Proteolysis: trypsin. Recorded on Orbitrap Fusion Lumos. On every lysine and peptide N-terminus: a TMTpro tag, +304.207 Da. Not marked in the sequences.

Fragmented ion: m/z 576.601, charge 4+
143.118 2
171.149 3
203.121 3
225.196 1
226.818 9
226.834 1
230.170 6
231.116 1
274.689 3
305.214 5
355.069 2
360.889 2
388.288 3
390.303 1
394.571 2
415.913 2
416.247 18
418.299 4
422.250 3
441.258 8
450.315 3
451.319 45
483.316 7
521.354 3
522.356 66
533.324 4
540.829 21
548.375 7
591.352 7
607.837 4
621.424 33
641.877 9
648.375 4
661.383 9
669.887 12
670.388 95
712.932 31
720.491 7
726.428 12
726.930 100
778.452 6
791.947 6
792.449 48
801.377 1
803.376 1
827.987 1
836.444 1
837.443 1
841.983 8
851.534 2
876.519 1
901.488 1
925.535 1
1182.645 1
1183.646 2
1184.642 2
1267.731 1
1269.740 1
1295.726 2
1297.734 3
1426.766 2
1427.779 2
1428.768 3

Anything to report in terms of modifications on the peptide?
The answer is no.

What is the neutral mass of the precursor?
Result 2302.375 Da; calc: (m/z − 1.00728) × 4.

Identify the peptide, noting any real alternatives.
LDKDTTGLMVVAK
Match probability: 99%

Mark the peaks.
203.12 (internal MV-CO) | 231.12 (internal MV) | 305.21 (intact tag) | 390.30 (a1) | 418.30 (b1) | 451.32 (y1) | 483.32 (b3^2+) | 522.36 (y2) | 533.32 (b2) | 540.83 (b4^2+) | 591.35 (b5^2+) | 621.42 (y3) | 641.88 (b6^2+) | 661.38 (b7-H2O^2+) | 669.89 (y10^2+) | 670.39 (b7^2+) | 720.49 (y4) | 726.93 (b8^2+) | 792.45 (b9^2+) | 841.98 (b10^2+) | 851.53 (y5)

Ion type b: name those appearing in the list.
b1, b2, b3, b4, b5, b6, b7, b8, b9 and b10.

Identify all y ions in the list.
y1, y2, y3, y4, y5 and y10.